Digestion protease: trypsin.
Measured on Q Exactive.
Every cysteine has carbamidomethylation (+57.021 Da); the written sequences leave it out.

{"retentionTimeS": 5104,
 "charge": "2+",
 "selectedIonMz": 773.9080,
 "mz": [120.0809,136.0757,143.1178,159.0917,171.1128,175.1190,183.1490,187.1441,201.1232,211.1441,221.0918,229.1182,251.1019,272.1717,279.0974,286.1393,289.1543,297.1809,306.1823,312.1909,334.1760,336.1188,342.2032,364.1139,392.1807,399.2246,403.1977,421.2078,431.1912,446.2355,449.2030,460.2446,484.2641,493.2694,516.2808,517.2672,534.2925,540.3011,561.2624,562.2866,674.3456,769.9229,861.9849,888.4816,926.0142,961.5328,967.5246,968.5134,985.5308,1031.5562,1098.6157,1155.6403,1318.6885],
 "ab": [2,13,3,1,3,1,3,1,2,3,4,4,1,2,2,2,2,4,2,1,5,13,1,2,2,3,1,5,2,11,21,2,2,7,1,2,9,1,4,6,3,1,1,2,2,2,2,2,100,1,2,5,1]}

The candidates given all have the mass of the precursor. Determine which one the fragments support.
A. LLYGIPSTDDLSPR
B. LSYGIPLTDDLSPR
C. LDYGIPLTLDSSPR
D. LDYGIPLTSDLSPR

C, which is LDYGIPLTLDSSPR.

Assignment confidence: 0.99
Interpreted peaks:
985.5308 → y9
449.2030 → b4
336.1188 → internal DYG
136.0757 → Y immonium
446.2355 → y4
534.2925 → a5
493.2694 → y9²⁺
562.2866 → b5
421.2078 → a4
334.1760 → internal YGI
1155.6403 → y11
229.1182 → b2
221.0918 → internal YG
561.2624 → y5
183.1490 → internal IP-CO
674.3456 → y6
211.1441 → internal IP
171.1128 → internal GI
143.1178 → internal GI-CO
888.4816 → y8
431.1912 → b4-H2O
392.1807 → b3
272.1717 → y2
201.1232 → a2
1098.6157 → y10
279.0974 → internal DY
968.5134 → y9-NH3
967.5246 → y9-H2O
484.2641 → y9-H2O²⁺
175.1190 → y1
312.1909 → internal PLT
251.1019 → internal DY-CO
1318.6885 → y12
540.3011 → internal PLTLD